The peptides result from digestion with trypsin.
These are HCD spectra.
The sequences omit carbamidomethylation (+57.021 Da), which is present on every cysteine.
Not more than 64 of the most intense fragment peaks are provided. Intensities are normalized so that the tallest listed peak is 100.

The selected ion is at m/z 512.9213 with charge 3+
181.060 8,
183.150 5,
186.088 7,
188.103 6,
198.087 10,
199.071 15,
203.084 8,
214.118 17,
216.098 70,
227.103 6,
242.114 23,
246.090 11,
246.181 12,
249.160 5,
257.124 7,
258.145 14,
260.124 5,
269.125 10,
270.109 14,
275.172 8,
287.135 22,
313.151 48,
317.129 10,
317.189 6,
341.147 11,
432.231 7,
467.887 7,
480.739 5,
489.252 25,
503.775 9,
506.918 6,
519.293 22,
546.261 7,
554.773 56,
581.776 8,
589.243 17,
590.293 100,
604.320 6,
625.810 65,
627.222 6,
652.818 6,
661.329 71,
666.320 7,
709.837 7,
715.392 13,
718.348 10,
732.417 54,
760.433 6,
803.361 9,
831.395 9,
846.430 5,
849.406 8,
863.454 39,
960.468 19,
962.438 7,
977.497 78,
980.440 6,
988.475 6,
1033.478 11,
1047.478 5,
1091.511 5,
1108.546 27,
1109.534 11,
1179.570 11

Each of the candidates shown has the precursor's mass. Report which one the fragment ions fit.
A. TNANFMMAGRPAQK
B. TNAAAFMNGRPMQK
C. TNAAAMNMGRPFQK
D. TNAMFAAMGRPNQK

Answer: C, TNAAAMNMGRPFQK.

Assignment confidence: high
Fragment assignments: 186.088 [internal NA] | 188.103 [a2] | 198.087 [b2-H2O] | 199.071 [b2-NH3] | 203.084 [internal AM] | 214.118 [internal AAA] | 216.098 [b2] | 246.090 [internal MN] | 257.124 [internal NAA] | 258.145 [y2-NH3] | 269.125 [b3-H2O] | 270.109 [b3-NH3] | 275.172 [y2] | 287.135 [b3] | 317.129 [internal AMN] | 341.147 [b4-NH3] | 432.231 [y7++] | 480.739 [y8-NH3++] | 489.252 [y8++] | 506.918 [precursor-H2O+++] | 519.293 [y4] | 546.261 [y9-NH3++] | 554.773 [y9++] | 581.776 [y10-NH3++] | 590.293 [y10++] | 625.810 [y11++] | 652.818 [y12-NH3++] | 661.329 [y12++] | 709.837 [y13-NH3++] | 715.392 [y6-NH3] | 718.348 [y13++] | 732.417 [y6] | 846.430 [y7-NH3] | 863.454 [y7] | 960.468 [y8-NH3] | 977.497 [y8] | 1091.511 [y9-NH3] | 1108.546 [y9] | 1179.570 [y10]